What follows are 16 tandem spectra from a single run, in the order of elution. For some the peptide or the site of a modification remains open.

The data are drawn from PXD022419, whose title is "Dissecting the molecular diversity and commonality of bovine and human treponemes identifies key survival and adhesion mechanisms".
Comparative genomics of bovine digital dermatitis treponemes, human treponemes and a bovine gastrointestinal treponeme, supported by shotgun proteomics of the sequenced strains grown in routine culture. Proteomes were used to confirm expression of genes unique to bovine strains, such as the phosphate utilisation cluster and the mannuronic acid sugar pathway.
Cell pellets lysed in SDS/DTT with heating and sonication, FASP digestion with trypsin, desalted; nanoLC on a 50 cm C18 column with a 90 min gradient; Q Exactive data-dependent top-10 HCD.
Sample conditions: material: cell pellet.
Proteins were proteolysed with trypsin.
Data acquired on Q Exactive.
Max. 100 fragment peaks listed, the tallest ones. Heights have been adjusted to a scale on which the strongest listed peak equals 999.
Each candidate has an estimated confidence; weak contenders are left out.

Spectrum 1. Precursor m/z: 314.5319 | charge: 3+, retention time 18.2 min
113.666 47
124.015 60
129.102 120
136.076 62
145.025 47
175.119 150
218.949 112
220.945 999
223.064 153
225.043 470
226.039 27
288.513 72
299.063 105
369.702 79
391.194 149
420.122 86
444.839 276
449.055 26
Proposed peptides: no confident match

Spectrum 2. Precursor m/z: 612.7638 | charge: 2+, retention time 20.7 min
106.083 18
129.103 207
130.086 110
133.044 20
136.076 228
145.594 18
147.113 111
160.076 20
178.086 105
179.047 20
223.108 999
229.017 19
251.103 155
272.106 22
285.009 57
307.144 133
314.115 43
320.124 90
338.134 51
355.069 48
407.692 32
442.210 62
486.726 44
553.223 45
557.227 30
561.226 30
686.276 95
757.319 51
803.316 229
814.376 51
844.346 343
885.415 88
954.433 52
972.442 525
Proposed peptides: no confident match

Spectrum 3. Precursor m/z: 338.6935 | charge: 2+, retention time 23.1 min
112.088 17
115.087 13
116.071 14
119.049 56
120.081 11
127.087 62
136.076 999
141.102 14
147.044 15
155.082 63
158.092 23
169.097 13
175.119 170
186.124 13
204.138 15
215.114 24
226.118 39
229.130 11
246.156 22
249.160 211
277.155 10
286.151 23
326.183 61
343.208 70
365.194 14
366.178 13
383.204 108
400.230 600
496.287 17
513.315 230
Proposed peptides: no reliable match

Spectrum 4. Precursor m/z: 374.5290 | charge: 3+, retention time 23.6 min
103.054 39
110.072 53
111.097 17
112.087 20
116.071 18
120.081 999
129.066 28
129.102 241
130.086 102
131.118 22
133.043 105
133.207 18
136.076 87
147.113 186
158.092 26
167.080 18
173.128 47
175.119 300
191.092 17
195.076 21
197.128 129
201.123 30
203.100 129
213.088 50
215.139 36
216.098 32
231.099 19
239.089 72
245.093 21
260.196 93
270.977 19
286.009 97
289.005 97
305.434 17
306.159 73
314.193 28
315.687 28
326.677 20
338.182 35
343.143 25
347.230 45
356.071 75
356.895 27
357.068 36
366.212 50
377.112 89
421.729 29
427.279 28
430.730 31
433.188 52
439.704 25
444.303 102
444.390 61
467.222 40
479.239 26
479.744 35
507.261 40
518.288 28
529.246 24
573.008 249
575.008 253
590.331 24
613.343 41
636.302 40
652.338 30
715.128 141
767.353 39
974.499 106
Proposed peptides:
1. FNETGEIRR (prob. 95%)
Explained peaks: y1 +R (175.119) | y3 +IR (444.303) | y5++ +GE (315.687) | y6++ +T (366.212) | y7++ +E (430.730) | y8 +N (974.499) | y1-NH3 (158.092) | y2-NH3 (314.193) | y3-NH3 (427.279) | y5-NH3 (613.343) | y7-H2O++ (421.729) | y8-NH3++ (479.239) | b2-NH3 (245.093) | immonium R-NH3 (112.087) | immonium F (120.081)

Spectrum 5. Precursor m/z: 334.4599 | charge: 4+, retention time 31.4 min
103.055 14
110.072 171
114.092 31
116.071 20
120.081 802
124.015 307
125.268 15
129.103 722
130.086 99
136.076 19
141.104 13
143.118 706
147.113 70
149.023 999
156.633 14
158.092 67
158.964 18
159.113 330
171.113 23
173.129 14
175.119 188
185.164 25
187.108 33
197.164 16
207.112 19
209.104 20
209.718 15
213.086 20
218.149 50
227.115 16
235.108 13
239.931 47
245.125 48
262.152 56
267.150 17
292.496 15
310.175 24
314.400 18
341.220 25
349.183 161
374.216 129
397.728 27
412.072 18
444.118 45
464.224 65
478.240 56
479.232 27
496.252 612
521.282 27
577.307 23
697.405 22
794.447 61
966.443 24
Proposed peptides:
1. LSVIKPSAHALAK (prob. 70%)
Explained peaks: y1 +K (147.113) | y2 +A (218.149) | y7 (697.405) | y8 +P (794.447) | y8++ (397.728) | y1-H2O (129.103) | y1-NH3 (130.086) | a2 (173.129) | immonium H (110.072)

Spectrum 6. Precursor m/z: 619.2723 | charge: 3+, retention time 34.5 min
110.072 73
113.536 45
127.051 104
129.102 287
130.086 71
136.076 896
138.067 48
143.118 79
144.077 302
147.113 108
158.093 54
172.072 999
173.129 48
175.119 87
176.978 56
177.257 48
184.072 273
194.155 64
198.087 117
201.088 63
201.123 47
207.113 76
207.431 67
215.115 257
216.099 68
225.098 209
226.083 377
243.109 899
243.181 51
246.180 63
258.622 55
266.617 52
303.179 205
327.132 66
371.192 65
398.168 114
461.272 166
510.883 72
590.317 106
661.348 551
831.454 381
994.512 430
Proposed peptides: unknown
A peptide near this m/z would explain some peaks: NGAYGIAENTVK [z=2] - y1 (147.113) | b2 (172.072) | b3 (243.109) | y2 (246.180) | y4 (461.272) | y5 (590.317) | y6 (661.348) | y8 (831.454)

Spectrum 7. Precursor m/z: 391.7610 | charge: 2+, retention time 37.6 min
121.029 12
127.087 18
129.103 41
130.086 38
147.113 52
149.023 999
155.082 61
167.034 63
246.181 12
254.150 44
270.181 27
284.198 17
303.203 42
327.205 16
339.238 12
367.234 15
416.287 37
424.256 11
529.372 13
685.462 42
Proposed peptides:
1. PGVIIGVK (prob. 90%)
Explained peaks: y1 +K (147.113) | y2 +V (246.181) | y3 +G (303.203) | y4 +I (416.287) | y5 +I (529.372) | y7 +GV (685.462) | b2 +PG (155.082) | b3 +V (254.150) | b4 +I (367.234) | y1-H2O (129.103) | y1-NH3 (130.086) | a2 (127.087) | a4 (339.238) | int(GVI) (270.181) | int(IIG) (284.198)

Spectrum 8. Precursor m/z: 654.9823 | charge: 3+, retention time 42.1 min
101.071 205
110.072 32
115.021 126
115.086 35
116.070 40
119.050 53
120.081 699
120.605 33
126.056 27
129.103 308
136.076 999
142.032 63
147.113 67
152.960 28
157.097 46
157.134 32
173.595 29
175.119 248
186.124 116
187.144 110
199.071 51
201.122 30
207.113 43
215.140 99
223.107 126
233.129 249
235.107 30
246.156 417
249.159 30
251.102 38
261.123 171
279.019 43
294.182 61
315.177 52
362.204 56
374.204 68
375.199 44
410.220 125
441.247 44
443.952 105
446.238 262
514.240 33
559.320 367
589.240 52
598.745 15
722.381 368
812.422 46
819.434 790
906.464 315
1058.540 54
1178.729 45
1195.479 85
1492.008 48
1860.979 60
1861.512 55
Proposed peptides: no confident match
A peptide near this m/z would explain some peaks: YSGKEESFQSPYLAEAR [z=3] - y1 (175.119) | y2 (246.156) | b2 (251.102) | y3 (375.199) | y4 (446.238) | y5 (559.320) | y6 (722.381) | y7 (819.434) | y8 (906.464)

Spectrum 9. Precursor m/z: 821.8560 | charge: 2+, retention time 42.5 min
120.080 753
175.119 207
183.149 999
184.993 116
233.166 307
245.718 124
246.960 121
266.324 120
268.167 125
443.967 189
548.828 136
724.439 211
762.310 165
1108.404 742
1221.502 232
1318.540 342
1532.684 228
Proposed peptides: no confident match

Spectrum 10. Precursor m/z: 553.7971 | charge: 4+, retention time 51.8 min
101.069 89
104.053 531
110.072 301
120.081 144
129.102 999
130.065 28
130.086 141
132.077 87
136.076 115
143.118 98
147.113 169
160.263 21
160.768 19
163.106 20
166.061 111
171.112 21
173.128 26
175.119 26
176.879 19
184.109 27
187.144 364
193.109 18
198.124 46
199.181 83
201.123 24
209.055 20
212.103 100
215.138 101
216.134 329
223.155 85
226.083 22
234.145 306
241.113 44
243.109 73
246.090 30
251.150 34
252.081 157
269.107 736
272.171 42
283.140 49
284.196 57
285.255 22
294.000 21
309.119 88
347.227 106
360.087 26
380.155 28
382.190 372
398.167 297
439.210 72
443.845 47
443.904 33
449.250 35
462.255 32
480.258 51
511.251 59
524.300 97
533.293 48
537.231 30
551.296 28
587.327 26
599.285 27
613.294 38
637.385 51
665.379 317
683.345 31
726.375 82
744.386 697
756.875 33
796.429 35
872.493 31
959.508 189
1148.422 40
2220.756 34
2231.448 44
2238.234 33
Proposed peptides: none found
A peptide near this m/z would explain some peaks: MHILGIMNQTISKPNADISK [z=4] - y1 (147.113) | y2 (234.145) | b2 (269.107) | y3 (347.227) | b3 (382.190) | y4 (462.255) | y5 (533.293) | b6 (665.379) | y7 (744.386)

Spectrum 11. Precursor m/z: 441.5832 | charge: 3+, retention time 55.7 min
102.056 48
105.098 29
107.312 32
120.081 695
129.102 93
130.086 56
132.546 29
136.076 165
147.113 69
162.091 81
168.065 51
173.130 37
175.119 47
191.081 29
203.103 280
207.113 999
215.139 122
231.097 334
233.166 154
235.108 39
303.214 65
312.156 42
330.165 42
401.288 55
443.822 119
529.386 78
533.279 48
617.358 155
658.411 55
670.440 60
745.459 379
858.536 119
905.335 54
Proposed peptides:
1. SFTELSELLRK (prob. 90%)
Explained peaks: y1 +K (147.113) | y2 +R (303.214) | y4 +LL (529.386) | y6 +SE (745.459) | y7 +L (858.536) | b2 +SF (235.108) | y1-H2O (129.102) | y1-NH3 (130.086) | a2 (207.113) | int(TE-CO) (203.103) | int(TE) (231.097) | int(ELS-H2O) (312.156) | int(ELS) (330.165) | immonium E (102.056) | immonium F (120.081)

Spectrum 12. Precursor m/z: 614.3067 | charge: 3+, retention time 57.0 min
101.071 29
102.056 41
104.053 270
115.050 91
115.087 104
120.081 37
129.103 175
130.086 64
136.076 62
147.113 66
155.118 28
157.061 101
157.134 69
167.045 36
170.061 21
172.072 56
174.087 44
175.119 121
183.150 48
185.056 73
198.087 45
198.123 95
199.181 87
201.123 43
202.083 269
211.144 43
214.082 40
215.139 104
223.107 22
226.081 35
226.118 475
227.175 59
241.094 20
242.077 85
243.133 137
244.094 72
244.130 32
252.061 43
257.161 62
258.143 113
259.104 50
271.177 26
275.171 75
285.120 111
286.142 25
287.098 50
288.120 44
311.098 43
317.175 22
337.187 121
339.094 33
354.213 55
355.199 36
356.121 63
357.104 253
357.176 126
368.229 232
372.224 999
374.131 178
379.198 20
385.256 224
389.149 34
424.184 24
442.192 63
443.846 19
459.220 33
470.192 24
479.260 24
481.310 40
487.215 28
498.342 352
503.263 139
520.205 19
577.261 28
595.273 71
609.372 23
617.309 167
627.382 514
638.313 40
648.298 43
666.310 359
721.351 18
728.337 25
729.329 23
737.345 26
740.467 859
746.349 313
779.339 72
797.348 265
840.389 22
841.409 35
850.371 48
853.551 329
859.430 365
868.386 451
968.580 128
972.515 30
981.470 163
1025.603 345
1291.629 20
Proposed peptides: no confident match
A peptide near this m/z would explain some peaks: KSYTDAMAILENMPQK [z=3] - y1 (147.113) | y2 (275.171) | y3 (372.224) | b3 (379.198) | y4 (503.263) | b5 (595.273) | y5 (617.309) | b6 (666.310) | y6 (746.349) | b7 (797.348) | y7 (859.430) | b8 (868.386) | y8 (972.515) | b9 (981.470)

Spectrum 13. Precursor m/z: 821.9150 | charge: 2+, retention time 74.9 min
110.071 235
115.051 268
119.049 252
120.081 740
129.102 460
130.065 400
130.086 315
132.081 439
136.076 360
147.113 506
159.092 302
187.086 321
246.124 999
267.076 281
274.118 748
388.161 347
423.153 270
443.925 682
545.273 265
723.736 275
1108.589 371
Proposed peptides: no reliable match

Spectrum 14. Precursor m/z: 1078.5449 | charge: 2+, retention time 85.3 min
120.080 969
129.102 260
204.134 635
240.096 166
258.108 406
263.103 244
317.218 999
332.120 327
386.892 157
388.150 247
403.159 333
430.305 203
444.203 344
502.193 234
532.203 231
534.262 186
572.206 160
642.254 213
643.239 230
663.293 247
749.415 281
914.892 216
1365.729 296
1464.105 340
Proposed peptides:
1. QEFDSAISSVLETGDFILGK (prob. 90%)
Explained peaks: y2 +GK (204.134) | y3 +L (317.218) | y4 +I (430.305) | y7 +GDF (749.415) | y13 (1365.729) | b2 +QE (258.108) | y1-H2O (129.102) | b2-H2O (240.096) | b3-NH3 (388.150) | b4-H2O (502.193) | int(FD) (263.103) | immonium F (120.080)

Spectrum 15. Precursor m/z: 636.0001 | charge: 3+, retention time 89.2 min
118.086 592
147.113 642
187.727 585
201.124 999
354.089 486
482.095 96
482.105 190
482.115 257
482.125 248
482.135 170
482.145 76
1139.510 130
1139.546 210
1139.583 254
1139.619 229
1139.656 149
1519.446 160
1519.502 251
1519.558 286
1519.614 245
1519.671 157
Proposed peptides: unknown

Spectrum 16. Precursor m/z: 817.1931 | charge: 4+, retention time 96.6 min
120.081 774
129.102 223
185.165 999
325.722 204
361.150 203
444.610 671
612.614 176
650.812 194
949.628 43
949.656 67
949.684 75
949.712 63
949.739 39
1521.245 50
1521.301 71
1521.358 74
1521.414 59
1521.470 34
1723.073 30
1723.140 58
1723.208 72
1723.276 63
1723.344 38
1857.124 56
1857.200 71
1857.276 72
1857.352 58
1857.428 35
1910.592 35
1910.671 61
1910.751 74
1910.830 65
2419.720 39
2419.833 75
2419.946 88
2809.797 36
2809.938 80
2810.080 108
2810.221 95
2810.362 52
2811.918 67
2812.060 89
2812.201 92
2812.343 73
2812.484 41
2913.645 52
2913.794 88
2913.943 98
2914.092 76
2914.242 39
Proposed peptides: no confident match